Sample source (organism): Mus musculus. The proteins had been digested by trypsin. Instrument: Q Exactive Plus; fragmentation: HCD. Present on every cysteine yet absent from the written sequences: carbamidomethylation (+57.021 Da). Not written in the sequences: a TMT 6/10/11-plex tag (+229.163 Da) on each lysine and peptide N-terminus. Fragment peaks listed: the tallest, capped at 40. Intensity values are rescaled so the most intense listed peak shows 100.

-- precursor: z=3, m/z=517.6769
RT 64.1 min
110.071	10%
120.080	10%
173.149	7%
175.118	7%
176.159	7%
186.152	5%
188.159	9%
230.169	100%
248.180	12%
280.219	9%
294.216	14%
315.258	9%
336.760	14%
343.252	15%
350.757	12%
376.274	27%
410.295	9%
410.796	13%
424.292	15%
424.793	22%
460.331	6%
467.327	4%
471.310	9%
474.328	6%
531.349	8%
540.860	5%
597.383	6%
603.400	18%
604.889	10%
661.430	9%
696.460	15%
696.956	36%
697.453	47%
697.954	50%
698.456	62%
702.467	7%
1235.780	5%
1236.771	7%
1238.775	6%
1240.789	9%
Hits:
1) LQFSLKK: 90%
Mods: only the fixed ones
Elemental formula: C65[13C]12H130N13[15N]3O16
Precursor error: -4.9 ppm
Matched intensity: 29%
Bond coverage: 4 of 6
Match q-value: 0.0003
Taxon: Mus musculus
Stretches of unproven order: S4-K6
Peak annotations: 120.080 = imm. F, 230.169 = whole tag, 315.258 = a1, 343.252 = b1, 376.274 = y1, 467.327 = y4^2+, 471.310 = b2, 540.860 = y5^2+, 604.889 = y6^2+